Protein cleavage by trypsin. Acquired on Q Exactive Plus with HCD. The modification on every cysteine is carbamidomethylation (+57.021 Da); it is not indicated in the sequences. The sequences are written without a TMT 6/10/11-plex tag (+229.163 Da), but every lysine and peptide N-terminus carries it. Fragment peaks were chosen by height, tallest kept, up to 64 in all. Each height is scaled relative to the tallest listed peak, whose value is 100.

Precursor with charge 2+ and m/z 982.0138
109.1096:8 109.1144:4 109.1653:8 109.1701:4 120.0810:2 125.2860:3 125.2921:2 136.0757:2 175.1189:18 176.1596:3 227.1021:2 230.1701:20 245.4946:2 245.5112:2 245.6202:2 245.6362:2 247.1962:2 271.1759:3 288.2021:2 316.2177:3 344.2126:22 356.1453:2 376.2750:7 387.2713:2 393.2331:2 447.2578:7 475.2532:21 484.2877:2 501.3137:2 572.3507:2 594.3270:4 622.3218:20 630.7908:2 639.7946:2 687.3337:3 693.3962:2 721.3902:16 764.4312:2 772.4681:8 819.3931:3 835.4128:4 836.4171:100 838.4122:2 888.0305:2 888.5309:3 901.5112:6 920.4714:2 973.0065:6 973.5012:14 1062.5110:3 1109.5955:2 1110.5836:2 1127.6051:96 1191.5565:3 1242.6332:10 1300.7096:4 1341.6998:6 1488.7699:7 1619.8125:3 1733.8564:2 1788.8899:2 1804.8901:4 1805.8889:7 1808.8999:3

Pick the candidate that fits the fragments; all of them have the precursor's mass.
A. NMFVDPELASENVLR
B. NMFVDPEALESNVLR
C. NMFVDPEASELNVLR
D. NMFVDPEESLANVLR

D (NMFVDPEESLANVLR).

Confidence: 99%
Annotation:
mz,ion
120.0810,F immonium
175.1189,y1
227.1021,int PE
230.1701,tag ion
271.1759,y2-NH3
288.2021,y2
316.2177,a1
344.2126,b1
356.1453,int PEE
387.2713,y3
447.2578,a2
475.2532,b2
484.2877,y4-NH3
501.3137,y4
572.3507,y5
594.3270,a3
622.3218,b3
693.3962,a4
721.3902,b4
772.4681,y7
819.3931,b5-NH3
836.4171,b5
901.5112,y8
973.0065,precursor-H2O++
973.5012,precursor-NH3++
1062.5110,b7
1109.5955,y10-H2O
1110.5836,y10-NH3
1127.6051,y10
1191.5565,b8
1242.6332,y11
1341.6998,y12
1488.7699,y13
1619.8125,y14
1788.8899,b14